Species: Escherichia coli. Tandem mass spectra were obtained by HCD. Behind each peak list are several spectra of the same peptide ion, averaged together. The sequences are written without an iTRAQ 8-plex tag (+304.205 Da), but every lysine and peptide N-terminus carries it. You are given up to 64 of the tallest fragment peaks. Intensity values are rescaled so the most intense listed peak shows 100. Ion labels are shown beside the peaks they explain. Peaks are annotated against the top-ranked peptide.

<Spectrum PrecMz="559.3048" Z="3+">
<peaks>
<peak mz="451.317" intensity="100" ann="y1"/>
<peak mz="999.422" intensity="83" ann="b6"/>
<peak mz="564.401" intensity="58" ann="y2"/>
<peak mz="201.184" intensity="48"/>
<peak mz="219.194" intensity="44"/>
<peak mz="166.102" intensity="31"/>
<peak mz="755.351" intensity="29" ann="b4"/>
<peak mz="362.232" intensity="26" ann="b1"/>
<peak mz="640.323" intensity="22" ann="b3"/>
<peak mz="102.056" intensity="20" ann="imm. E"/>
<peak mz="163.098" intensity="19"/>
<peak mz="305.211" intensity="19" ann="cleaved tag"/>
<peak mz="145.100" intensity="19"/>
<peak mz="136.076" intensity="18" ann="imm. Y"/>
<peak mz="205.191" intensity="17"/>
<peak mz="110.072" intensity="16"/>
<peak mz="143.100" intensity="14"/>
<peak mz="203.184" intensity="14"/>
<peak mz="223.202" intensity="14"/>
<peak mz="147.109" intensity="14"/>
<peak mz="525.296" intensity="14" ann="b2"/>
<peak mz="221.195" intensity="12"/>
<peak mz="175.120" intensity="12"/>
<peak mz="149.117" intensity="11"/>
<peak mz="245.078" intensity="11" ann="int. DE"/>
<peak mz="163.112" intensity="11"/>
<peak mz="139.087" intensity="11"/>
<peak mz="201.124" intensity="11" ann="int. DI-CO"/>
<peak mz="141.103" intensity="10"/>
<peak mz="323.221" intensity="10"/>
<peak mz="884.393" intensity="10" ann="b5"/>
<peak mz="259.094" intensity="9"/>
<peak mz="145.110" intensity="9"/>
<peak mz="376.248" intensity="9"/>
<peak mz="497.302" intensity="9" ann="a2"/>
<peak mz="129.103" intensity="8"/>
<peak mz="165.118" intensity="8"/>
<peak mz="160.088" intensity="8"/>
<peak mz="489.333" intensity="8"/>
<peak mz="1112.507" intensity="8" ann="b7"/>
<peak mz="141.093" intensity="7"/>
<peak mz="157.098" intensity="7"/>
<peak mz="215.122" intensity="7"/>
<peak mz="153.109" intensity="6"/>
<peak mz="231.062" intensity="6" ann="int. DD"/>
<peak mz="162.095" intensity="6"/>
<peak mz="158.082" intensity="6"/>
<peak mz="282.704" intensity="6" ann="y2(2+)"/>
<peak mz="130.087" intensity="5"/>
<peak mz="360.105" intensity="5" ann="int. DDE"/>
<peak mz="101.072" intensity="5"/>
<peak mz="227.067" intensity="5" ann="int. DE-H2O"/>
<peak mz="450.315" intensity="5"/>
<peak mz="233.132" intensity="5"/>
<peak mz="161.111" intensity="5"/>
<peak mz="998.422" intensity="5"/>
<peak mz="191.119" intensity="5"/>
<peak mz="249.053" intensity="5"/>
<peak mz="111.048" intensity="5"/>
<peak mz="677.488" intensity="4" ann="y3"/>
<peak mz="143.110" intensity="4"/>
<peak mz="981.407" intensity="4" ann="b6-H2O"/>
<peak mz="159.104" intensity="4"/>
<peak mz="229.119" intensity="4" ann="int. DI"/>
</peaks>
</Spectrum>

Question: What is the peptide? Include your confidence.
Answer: GYDDEDILK
Reliability: 0.99

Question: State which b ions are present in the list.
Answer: b1, b2, b3, b4, b5, b6 and b7.

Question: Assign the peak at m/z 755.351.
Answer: m/z 755.351 is due to b4, that is, the first 4 residues (GYDD), charge 1+.